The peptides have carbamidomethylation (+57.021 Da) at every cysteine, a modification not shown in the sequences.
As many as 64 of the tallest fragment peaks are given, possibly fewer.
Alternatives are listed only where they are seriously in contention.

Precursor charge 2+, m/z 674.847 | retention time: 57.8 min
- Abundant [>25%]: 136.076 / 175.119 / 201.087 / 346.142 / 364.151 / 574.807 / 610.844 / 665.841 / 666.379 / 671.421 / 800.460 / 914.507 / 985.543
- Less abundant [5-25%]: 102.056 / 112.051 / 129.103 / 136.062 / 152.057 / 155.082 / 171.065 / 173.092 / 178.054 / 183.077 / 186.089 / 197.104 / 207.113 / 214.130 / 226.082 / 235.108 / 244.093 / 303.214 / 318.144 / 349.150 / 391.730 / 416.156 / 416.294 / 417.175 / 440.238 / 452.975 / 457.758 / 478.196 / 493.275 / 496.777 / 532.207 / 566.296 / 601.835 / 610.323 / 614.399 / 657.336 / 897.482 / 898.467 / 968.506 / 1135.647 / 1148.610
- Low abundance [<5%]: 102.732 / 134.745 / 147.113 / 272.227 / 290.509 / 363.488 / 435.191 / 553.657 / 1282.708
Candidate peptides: {"EAYANEGPTLKR": 0.99}
Modifications: none; Theoretical neutral mass: 1347.6783 Da; Share of listed intensity explained: 72%; Backbone bonds with an ion: 10 of 11; Order not fixed by the main ion series: P8-T9
Labelled peaks: [(102.056, "a1"), (136.076, "immonium Y"), (155.082, "internal-GP"), (173.092, "a2"), (175.119, "y1"), (183.077, "b2-H2O"), (186.089, "internal-AN"), (201.087, "b2"), (207.113, "internal-AY-CO"), (226.082, "internal-NE-H2O"), (235.108, "internal-AY"), (244.093, "internal-NE"), (303.214, "y2"), (346.142, "b3-H2O"), (349.150, "internal-YAN"), (364.151, "b3"), (391.730, "y7-H2O(2+)"), (416.294, "y3"), (417.175, "b4-H2O"), (435.191, "b4"), (457.758, "y8(2+)"), (478.196, "internal-YANE"), (493.275, "y9(2+)"), (532.207, "b5-NH3"), (566.296, "y10-NH3(2+)"), (574.807, "y10(2+)"), (610.323, "y11(2+)"), (614.399, "y5"), (665.841, "parent-H2O(2+)"), (671.421, "y6"), (800.460, "y7"), (897.482, "y8-NH3"), (914.507, "y8"), (985.543, "y9"), (1148.610, "y10")]

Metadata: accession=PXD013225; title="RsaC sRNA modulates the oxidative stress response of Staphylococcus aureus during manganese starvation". The sample originates from Staphylococcus aureus. The study examines how the atypical small RNA RsaC of Staphylococcus aureus controls the oxidative stress response, manganese import and nutritional immunity. Label-free proteomics compared cytoplasmic proteins of tested strains grown for 6 h in BHI or in manganese-depleted (chelex-treated) BHI with or without added MnCl2. Sample conditions: material: cytoplasmic proteins; method: label-free nanoLC-MS/MS. Digestion of the proteins employed trypsin.